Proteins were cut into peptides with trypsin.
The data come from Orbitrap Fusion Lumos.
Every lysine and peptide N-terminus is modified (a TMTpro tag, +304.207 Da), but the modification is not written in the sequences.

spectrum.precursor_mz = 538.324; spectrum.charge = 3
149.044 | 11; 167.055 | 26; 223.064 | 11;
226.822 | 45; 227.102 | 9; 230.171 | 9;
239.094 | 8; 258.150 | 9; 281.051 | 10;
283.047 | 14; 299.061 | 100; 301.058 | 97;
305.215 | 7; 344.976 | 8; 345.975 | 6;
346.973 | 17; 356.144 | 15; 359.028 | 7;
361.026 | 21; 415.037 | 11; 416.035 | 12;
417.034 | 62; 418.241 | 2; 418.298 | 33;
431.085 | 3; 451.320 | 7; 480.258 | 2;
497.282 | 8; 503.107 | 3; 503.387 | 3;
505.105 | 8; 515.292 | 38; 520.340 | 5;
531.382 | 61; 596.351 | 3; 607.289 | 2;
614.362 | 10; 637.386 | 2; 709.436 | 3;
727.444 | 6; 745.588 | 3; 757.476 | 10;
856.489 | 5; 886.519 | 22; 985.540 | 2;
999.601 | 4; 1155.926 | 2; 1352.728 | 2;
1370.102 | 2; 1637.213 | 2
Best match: LIPEELVP[+15.9949]VQR [possible, 45%]
Observed mass: 1611.950 Da
Interpreted peaks:
- y4++, 258.150
- whole tag, 305.215
- int. PEE, 356.144
- b1, 418.298
- y4-H2O, 497.282
- a2, 503.387
- y4, 515.292
- b2, 531.382
- y5, 614.362
- y6, 727.444
- b4, 757.476
- y7, 856.489
- b5, 886.519
- b6, 999.601